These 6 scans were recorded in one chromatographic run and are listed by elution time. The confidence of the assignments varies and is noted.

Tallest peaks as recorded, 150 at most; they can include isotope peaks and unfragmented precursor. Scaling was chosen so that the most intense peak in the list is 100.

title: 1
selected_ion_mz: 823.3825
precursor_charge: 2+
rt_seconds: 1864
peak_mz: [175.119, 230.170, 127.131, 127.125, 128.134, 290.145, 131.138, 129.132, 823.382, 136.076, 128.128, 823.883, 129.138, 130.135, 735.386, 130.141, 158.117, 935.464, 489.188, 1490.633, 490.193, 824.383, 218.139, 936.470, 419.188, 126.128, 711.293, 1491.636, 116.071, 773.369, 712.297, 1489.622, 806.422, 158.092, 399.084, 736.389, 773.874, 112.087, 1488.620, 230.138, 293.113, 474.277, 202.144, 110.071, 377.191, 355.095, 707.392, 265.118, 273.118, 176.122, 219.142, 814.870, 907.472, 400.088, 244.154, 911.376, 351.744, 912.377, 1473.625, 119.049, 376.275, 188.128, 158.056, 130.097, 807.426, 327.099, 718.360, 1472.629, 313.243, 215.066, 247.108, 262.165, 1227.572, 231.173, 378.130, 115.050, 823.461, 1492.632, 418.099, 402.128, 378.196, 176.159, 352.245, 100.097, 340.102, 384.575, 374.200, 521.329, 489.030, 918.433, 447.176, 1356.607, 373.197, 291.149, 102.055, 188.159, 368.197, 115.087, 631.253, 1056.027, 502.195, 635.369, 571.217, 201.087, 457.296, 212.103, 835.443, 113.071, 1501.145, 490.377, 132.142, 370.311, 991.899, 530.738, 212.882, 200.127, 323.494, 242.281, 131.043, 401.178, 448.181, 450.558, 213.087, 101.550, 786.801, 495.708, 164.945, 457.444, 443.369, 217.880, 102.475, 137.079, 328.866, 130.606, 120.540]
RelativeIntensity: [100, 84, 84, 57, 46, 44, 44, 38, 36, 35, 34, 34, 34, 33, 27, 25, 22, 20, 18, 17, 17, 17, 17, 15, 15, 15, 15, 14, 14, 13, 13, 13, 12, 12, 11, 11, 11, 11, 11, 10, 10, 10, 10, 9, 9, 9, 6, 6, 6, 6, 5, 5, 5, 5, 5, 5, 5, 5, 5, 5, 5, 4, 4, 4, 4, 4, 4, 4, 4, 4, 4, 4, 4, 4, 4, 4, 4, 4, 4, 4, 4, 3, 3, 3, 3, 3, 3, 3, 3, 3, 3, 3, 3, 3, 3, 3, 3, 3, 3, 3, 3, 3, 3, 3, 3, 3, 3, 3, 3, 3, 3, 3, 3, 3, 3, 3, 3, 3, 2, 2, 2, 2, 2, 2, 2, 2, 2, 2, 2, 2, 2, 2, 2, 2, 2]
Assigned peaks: 102.06 imm(E), 112.09 imm(R-NH3), 126.13 reporter, 127.13 reporter, 127.13 reporter, 128.13 reporter, 128.13 reporter, 129.13 reporter, 129.14 reporter, 130.14 reporter, 130.14 reporter, 131.14 reporter, 132.14 reporter iso1, 136.08 imm(Y), 137.08 imm(Y) iso1, 158.09 y(1)-NH3, 175.12 y(1), 176.12 y(1) iso1, 230.17 tag ion, 231.17 tag ion iso1, 273.12 y(2)-NH3, 290.15 y(2), 291.15 y(2) iso1, 401.18 y(3)-H2O, 419.19 y(3), 707.39 a(3), 711.29 y(5), 712.30 y(5) iso1, 718.36 b(3)-NH3, 735.39 b(3), 736.39 b(3) iso1, 806.42 b(4), 807.43 b(4) iso1, 814.87 precursor-NH3++, 823.38 precursor++, 823.88 precursor++ iso1, 824.38 precursor++ iso2, 907.47 a(5), 911.38 y(7), 912.38 y(7) iso1, 918.43 b(5)-NH3, 935.46 b(5), 936.47 b(5) iso1, 1227.57 b(7), 1356.61 b(8)
Best candidate: [+229.1629]-NYK[+100.0160]AEYEEDR
Reliability: strong, 90%
Alternative assignments: none
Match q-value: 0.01

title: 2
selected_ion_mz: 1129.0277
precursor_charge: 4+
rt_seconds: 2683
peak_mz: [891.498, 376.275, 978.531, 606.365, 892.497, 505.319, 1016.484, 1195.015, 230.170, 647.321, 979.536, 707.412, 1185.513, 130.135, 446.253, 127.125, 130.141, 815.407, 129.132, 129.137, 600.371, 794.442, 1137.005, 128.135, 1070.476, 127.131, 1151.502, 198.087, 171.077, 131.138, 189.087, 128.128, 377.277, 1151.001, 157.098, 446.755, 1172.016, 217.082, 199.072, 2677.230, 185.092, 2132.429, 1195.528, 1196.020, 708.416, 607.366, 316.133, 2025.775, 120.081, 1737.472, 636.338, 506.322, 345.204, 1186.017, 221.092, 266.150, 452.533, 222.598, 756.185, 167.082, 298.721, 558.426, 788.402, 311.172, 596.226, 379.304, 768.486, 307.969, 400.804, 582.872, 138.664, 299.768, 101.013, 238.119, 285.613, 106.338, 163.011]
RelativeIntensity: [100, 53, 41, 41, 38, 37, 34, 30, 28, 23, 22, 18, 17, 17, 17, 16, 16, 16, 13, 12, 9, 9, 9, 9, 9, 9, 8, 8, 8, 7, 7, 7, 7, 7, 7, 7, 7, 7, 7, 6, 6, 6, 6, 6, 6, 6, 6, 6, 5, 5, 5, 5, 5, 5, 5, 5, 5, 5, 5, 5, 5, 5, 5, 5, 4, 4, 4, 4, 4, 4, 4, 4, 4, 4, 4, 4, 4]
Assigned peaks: 120.08 imm(F), 127.13 reporter, 127.13 reporter, 128.13 reporter, 128.14 reporter, 129.13 reporter, 129.14 reporter, 130.14 reporter, 130.14 reporter, 131.14 reporter, 157.10 internal SP-CO, 167.08 internal SP-H2O, 171.08 internal TS-H2O, 185.09 internal SP, 189.09 internal TS, 199.07 internal SE-H2O, 217.08 internal SE, 230.17 tag ion, 316.13 internal PAM[+15.9949], 345.20 y(4)-H2O++, 376.28 y(1), 377.28 y(1) iso1, 446.25 y(6)++, 446.76 y(6)++ iso1, 505.32 y(2), 506.32 y(2) iso1, 606.37 y(3), 607.37 y(3) iso1, 647.32 b(4), 707.41 y(4), 708.42 y(4) iso1, 794.44 y(5), 815.41 b(6), 891.50 y(6), 892.50 y(6) iso1, 978.53 y(7), 979.54 y(7) iso1, 1151.00 b(18)++, 1151.50 b(18)++ iso1, 1185.51 b(19)-H2O++, 1186.02 b(19)-H2O++ iso1
Best candidate: [+229.1629]-SSNEPAVFSEDDEERESYSPAM[+15.9949]TSVSEQSLSPSTTEK[+229.1629] at M+1
Reliability: moderate, 75%
Alternative assignments: [+229.1629]-SSNEPAVFSEDDEERESYSP[+15.9949]AMTSVSEQSLSPSTTEK[+229.1629] at M+1 [very weak, 10%]

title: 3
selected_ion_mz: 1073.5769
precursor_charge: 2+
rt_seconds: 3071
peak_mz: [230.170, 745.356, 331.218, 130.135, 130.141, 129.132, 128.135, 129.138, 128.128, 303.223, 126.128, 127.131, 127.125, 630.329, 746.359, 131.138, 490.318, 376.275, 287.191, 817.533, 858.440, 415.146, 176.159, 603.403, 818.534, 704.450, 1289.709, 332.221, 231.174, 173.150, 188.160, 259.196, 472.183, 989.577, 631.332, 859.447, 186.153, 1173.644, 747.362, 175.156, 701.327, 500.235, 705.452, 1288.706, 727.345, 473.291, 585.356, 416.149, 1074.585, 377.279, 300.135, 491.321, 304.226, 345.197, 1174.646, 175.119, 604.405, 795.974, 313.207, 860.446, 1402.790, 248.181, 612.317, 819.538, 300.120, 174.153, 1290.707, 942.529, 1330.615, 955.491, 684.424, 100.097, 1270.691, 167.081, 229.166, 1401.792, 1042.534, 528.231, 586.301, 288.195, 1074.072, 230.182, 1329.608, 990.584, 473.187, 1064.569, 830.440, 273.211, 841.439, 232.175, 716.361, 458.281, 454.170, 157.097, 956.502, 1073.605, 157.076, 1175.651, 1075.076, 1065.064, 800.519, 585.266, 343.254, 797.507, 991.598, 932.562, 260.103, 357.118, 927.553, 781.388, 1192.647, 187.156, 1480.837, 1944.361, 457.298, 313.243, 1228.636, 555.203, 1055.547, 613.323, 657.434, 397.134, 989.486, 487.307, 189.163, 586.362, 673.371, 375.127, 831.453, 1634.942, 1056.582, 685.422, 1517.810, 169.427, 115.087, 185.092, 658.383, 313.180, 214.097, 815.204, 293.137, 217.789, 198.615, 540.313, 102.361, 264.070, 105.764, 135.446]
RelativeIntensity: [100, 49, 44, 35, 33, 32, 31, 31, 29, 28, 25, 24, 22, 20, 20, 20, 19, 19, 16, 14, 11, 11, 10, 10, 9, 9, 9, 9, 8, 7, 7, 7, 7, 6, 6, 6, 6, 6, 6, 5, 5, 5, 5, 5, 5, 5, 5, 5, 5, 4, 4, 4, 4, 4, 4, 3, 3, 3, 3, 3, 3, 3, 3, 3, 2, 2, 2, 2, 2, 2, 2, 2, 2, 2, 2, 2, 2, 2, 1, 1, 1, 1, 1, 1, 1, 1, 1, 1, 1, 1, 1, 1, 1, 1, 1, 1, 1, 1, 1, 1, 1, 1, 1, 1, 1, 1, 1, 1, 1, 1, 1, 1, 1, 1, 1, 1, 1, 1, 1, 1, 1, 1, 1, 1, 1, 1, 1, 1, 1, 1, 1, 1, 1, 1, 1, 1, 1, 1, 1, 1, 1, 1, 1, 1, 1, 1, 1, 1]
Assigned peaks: 126.13 reporter, 127.13 reporter, 127.13 reporter, 128.13 reporter, 128.14 reporter, 129.13 reporter, 129.14 reporter, 130.14 reporter, 130.14 reporter, 131.14 reporter, 157.10 internal PS-CO, 167.08 internal PS-H2O, 185.09 internal PS, 230.17 tag ion, 231.17 tag ion iso1, 232.18 tag ion iso2, 260.10 internal W[+15.9949]G, 300.12 internal PSD, 300.14 internal PW[+15.9949], 303.22 a(1), 304.23 a(1) iso1, 331.22 b(1), 332.22 b(1) iso1, 375.13 internal W[+15.9949]GD, 376.28 y(1), 377.28 y(1) iso1, 415.15 internal PSDD, 416.15 internal PSDD iso1, 472.18 internal PW[+15.9949]GD, 473.19 internal PW[+15.9949]GD iso1, 473.29 y(2)-NH3, 487.31 a(3), 490.32 y(2), 491.32 y(2) iso1, 528.23 internal PSDDL, 585.27 internal PW[+15.9949]GDL, 603.40 y(3), 604.41 y(3) iso1, 612.32 b(4)-H2O, 613.32 b(4)-H2O iso1, 630.33 b(4), 631.33 b(4) iso1, 704.45 y(4), 705.45 y(4) iso1, 727.35 b(5)-H2O, 745.36 b(5), 746.36 b(5) iso1, 747.36 b(5) iso2, 817.53 y(5), 818.53 y(5) iso1, 819.54 y(5) iso2, 830.44 a(6), 858.44 b(6), 859.45 b(6) iso1, 860.45 b(6) iso2, 932.56 y(6), 955.49 b(7), 956.50 b(7) iso1, 989.58 y(7), 990.58 y(7) iso1, 1064.57 precursor-H2O++, 1065.06 precursor-H2O++ iso1, 1173.64 y(8)-H2O, 1174.65 y(8)-H2O iso1, 1175.65 y(8)-H2O iso2, 1270.69 y(9)-H2O, 1288.71 y(9), 1329.61 b(10), 1330.62 b(10) iso1, 1401.79 y(10)
Best candidate: [+229.1629]-TPSDDLPW[+15.9949]GDLTLNK[+229.1629]
Reliability: moderate, 75%
Alternative assignments: anything else [very weak, 25%]

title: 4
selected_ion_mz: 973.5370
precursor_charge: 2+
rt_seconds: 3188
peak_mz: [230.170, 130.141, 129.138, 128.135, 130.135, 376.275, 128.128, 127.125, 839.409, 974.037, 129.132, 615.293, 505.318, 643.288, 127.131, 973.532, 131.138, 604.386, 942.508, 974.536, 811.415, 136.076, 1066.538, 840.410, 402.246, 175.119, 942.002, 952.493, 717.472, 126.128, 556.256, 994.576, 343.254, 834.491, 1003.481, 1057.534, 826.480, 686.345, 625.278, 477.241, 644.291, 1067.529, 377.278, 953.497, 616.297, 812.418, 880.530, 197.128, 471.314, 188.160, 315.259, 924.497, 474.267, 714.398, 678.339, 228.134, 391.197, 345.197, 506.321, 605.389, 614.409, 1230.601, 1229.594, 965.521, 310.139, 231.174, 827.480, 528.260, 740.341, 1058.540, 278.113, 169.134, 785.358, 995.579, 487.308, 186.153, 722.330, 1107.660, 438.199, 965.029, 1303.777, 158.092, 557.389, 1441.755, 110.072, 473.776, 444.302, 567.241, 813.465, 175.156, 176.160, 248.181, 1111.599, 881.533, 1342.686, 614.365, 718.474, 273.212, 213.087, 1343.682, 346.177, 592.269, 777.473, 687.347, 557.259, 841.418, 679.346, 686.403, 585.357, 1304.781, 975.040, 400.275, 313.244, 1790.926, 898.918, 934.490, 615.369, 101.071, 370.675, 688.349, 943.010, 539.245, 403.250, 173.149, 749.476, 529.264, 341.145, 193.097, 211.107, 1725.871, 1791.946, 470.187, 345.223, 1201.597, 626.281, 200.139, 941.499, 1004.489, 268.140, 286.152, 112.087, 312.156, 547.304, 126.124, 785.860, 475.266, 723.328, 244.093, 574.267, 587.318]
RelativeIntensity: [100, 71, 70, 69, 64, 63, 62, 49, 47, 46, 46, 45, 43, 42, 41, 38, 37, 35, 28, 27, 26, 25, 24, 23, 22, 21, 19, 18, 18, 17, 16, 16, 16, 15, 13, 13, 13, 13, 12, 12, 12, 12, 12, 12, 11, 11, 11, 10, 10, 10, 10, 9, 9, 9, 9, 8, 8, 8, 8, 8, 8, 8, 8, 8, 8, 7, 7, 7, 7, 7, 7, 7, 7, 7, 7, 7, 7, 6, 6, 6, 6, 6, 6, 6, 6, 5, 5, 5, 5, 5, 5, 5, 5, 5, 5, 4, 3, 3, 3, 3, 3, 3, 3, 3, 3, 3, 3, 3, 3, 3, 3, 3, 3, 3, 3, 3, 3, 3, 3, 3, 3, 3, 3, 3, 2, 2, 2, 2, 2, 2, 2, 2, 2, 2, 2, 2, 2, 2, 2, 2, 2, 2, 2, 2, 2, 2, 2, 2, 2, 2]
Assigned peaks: 126.12 reporter, 126.13 reporter, 127.13 reporter, 127.13 reporter, 128.13 reporter, 128.14 reporter, 129.13 reporter, 129.14 reporter, 130.14 reporter, 130.14 reporter, 131.14 reporter, 136.08 imm(Y), 169.13 internal PV-CO, 197.13 internal PV, 200.14 internal IN-CO, 228.13 internal IN, 230.17 tag ion, 231.17 tag ion iso1, 278.11 internal NY, 345.20 b(1), 376.28 y(1), 377.28 y(1) iso1, 391.20 internal INY, 487.31 y(2)-H2O, 505.32 y(2), 506.32 y(2) iso1, 528.26 a(4), 529.26 a(4) iso1, 556.26 b(4), 557.26 b(4) iso1, 587.32 internal PVINY, 604.39 y(3), 605.39 y(3) iso1, 615.29 a(5), 616.30 a(5) iso1, 625.28 b(5)-H2O, 626.28 b(5)-H2O iso1, 643.29 b(5), 644.29 b(5) iso1, 717.47 y(4), 718.47 y(4) iso1, 722.33 b(6)-H2O, 723.33 b(6)-H2O iso1, 740.34 b(6), 811.42 a(7), 812.42 a(7) iso1, 839.41 b(7), 840.41 b(7) iso1, 841.42 b(7) iso2, 880.53 y(5), 881.53 y(5) iso1, 924.50 a(8), 934.49 b(8)-H2O, 952.49 b(8), 953.50 b(8) iso1, 965.03 precursor-NH3++, 973.53 precursor++, 974.04 precursor++ iso1, 974.54 precursor++ iso2, 975.04 precursor++ iso3, 994.58 y(6), 995.58 y(6) iso1, 1066.54 b(9), 1107.66 y(7), 1201.60 a(10), 1229.59 b(10), 1230.60 b(10) iso1, 1303.78 y(9), 1304.78 y(9) iso1, 1342.69 b(11), 1343.68 b(11) iso1, 1441.76 b(12)
Best candidate: [+229.1629]-DD[-18.0106]GGSPVINYIVEK[+229.1629]
Reliability: moderate, 80%
Alternative assignments: [+229.1629]-DDGGS[-18.0106]PVINYIVEK[+229.1629] [very weak, 5%]; anything else [very weak, 15%]

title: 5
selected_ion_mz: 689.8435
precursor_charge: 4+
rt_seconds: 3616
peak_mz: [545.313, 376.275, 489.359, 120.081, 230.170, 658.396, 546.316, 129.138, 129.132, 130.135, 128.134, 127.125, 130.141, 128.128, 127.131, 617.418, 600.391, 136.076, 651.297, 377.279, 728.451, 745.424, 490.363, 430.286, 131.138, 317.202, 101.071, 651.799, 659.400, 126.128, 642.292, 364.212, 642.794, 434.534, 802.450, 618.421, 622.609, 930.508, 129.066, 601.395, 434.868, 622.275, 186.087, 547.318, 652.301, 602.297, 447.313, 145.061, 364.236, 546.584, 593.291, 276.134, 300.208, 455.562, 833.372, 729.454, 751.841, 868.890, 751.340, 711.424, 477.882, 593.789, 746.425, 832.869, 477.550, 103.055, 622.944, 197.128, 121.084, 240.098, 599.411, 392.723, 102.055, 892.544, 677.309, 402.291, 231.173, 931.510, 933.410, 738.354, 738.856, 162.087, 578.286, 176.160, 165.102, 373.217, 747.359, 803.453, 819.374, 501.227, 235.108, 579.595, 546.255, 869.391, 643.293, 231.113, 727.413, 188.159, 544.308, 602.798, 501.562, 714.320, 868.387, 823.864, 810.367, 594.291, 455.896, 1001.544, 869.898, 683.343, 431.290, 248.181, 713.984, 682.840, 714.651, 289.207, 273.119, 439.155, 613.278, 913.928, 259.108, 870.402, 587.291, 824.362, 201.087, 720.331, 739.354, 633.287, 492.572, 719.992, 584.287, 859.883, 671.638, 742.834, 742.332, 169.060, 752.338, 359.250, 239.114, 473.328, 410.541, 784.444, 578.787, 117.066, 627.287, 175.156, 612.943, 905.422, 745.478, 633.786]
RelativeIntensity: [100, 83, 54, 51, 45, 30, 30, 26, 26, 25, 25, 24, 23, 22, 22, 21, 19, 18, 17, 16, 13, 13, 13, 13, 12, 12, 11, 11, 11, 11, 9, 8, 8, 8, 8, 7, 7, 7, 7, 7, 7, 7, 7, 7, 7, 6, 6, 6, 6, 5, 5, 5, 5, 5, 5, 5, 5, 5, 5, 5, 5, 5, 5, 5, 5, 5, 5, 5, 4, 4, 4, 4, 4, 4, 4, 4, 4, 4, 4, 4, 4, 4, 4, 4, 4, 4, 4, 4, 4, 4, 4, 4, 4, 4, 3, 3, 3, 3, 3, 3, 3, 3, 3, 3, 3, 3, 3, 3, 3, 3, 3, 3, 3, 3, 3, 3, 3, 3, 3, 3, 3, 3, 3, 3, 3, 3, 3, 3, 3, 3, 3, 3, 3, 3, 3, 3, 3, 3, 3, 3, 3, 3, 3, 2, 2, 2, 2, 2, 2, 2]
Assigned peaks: 101.07 imm(Q), 102.06 imm(E), 117.07 internal SG-CO, 120.08 imm(F), 121.08 imm(F) iso1, 126.13 reporter, 127.13 reporter, 127.13 reporter, 128.13 reporter, 128.13 reporter, 129.13 reporter, 129.14 reporter, 130.14 reporter, 130.14 reporter, 131.14 reporter, 136.08 imm(Y), 145.06 internal SG, 186.09 internal GQ, 201.09 internal AE, 230.17 tag ion, 231.17 tag ion iso1, 235.11 internal AY, 273.12 internal SGQ, 276.13 internal FQ, 289.21 a(1), 317.20 b(1), 359.25 y(1)-NH3, 376.28 y(1), 377.28 y(1) iso1, 402.29 a(2), 430.29 b(2), 431.29 b(2) iso1, 489.36 y(2), 490.36 y(2) iso1, 545.31 b(3), 546.32 b(3) iso1, 547.32 b(3) iso2, 599.41 y(3)-H2O, 600.39 y(3)-NH3, 601.40 y(3)-NH3 iso1, 617.42 y(3), 618.42 y(3) iso1, 658.40 b(4), 659.40 b(4) iso1, 727.41 b(5)-H2O, 728.45 y(4)-NH3, 729.45 y(4)-NH3 iso1, 738.35 y(10)-H2O++, 738.86 y(10)-H2O++ iso1, 739.35 y(10)-H2O++ iso2, 745.42 b(5), 745.48 y(4), 746.43 b(5) iso1, 747.36 y(10)++, 784.44 b(6)-H2O, 802.45 b(6), 803.45 b(6) iso1, 892.54 y(5), 905.42 y(13)-NH3++, 913.93 y(13)++, 930.51 b(7), 931.51 b(7) iso1, 1001.54 b(8)
Best candidate: [+229.1629]-SLDLSGQAFDEAYAEFQQLK[+229.1629] plus a calcium ion in place of two protons (+37.947 Da), site not determined
Reliability: strong, 90%
Alternative assignments: none

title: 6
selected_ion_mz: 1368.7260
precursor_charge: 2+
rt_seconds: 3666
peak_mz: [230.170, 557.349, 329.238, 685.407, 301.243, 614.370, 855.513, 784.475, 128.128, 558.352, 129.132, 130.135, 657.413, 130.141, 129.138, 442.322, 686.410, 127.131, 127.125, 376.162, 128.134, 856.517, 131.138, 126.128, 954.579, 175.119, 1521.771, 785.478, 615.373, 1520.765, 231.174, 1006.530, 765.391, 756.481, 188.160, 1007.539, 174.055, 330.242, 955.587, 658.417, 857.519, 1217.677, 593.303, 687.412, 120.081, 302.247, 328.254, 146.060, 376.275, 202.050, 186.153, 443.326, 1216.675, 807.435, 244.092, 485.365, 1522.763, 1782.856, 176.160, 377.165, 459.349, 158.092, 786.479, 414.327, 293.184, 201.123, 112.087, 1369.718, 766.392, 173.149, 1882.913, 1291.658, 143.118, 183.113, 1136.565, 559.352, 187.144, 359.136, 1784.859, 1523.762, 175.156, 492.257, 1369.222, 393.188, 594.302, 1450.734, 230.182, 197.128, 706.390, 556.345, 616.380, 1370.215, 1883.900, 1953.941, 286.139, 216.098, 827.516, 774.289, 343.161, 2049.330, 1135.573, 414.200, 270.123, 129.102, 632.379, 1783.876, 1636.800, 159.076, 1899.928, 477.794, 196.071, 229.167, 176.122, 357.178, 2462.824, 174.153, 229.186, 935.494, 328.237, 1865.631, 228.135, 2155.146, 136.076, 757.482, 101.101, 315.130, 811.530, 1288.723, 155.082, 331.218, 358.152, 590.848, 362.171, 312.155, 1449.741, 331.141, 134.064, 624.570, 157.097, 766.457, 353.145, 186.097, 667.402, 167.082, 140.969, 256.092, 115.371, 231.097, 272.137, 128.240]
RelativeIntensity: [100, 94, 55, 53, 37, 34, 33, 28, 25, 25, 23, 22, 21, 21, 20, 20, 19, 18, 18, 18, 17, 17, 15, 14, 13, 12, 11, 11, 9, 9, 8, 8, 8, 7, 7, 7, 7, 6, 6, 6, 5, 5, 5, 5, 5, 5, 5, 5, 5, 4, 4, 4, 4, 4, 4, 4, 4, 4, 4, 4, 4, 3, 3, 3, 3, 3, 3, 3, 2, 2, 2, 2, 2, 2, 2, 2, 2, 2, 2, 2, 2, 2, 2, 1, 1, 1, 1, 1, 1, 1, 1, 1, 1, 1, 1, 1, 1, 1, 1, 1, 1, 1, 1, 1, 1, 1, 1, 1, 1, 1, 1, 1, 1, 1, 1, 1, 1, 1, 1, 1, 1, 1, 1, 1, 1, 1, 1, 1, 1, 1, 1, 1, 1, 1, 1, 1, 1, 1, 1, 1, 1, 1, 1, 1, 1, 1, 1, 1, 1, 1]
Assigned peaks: 112.09 imm(R-NH3), 120.08 imm(F), 126.13 reporter, 127.13 reporter, 127.13 reporter, 128.13 reporter, 128.13 reporter, 129.10 internal GV-CO, 129.13 reporter, 129.14 reporter, 130.14 reporter, 130.14 reporter, 131.14 reporter, 157.10 internal GV, 158.09 y(1)-NH3, 159.08 internal AS, 175.12 y(1), 176.12 y(1) iso1, 183.11 internal TV-H2O, 201.12 internal TV, 216.10 internal SAG, 228.14 internal GAV, 230.17 tag ion, 231.17 tag ion iso1, 244.09 internal DGA, 286.14 internal LDG, 301.24 a(1), 302.25 a(1) iso1, 329.24 b(1), 330.24 b(1) iso1, 343.16 internal DGAV, 357.18 internal LDGA, 362.17 internal VFD, 376.16 y(2)-NH3, 377.17 y(2)-NH3 iso1, 393.19 y(2), 414.33 a(2), 442.32 b(2), 443.33 b(2) iso1, 492.26 y(3), 557.35 b(3), 558.35 b(3) iso1, 559.35 b(3) iso2, 593.30 y(4), 594.30 y(4) iso1, 614.37 b(4), 615.37 b(4) iso1, 616.38 b(4) iso2, 657.41 a(5), 658.42 a(5) iso1, 667.40 b(5)-H2O, 685.41 b(5), 686.41 b(5) iso1, 687.41 b(5) iso2, 706.39 y(5), 756.48 a(6), 757.48 a(6) iso1, 784.48 b(6), 785.48 b(6) iso1, 786.48 b(6) iso2, 807.44 y(6), 827.52 a(7), 855.51 b(7), 856.52 b(7) iso1, 857.52 b(7) iso2, 935.49 y(7), 954.58 b(8), 955.59 b(8) iso1, 1006.53 y(8), 1007.54 y(8) iso1, 1135.57 y(9), 1216.68 b(10), 1217.68 b(10) iso1, 1291.66 y(11), 1449.74 y(13), 1450.73 y(13) iso1, 1520.77 y(14), 1521.77 y(14) iso1, 1522.76 y(14) iso2, 1523.76 y(14) iso3, 1782.86 y(16)
Best candidate: [+229.1629]-VLDGAVAVFDASAGVEAQTLTVW[+31.9898]R
Reliability: strong, 90%
Alternative assignments: none
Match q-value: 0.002

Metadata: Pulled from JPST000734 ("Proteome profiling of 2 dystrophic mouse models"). Origin (species): Mus musculus. The sample: strain: C57BL/6 background; material: tibialis anterior muscle; health: mixed: healthy and Duchenne muscular dystrophy models; time: 16 weeks of age; multiplexed genotypes: wild type, mdx, mdx52 (3 mice each); fraction: IEF fraction 11. Proteolytic enzyme: trypsin. Instrument: Q Exactive (fragmentation by HCD).